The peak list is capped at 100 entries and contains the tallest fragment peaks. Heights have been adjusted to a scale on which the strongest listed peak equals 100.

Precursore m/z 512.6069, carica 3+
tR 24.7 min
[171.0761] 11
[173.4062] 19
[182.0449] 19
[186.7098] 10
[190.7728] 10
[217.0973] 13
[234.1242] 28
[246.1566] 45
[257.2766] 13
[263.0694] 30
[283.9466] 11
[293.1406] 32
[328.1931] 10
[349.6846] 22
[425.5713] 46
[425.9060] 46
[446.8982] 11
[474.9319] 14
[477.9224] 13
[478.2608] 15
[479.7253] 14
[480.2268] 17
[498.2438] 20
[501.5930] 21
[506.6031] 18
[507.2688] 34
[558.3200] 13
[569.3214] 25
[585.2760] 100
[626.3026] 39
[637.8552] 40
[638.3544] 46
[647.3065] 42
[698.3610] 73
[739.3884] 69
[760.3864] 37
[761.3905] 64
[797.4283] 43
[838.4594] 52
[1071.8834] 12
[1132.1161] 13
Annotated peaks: 246.1566 is y2, 498.2438 is y4, 585.2760 is y5, 293.1406 is y5++, 698.3610 is y6, 349.6846 is y6++, 797.4283 is y7, 569.3214 is y11++, 637.8552 is y12++, 425.5713 is y12+++, 626.3026 is b6, 739.3884 is b7, 838.4594 is b8, 480.2268 is y4-H2O, 234.1242 is a2, 506.6031 is p-H2O+++, 425.9060 is y12+++ iso1, 638.3544 is y12++ iso1
Best match: NFHGGLIVISHDAR
Conf.: 0.99
Other possibilities: none in contention
Theoretical neutral mass: 1534.8005 Da
Mass error: -1.0 ppm
Explained intensity: 63%
Backbone bonds with an ion: 8 of 13
Protein match: Putative ABC transporter ATP-binding protein YheS (yheS, A0A0D8FYT7)
Taxon: Ferrimicrobium acidiphilum
Residues the ladder does not order: N1-F2, G4-L6, H11-D12, A13-R14

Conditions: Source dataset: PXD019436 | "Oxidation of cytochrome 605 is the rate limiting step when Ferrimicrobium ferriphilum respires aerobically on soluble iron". In terms of species, the sample is from Ferrimicrobium acidiphilum DSM 19497. Recorded for this sample: strain: DSM 19497; material: cells. Proteins were proteolysed with trypsin. Fragment spectra were generated by HCD and measured on Orbitrap Fusion.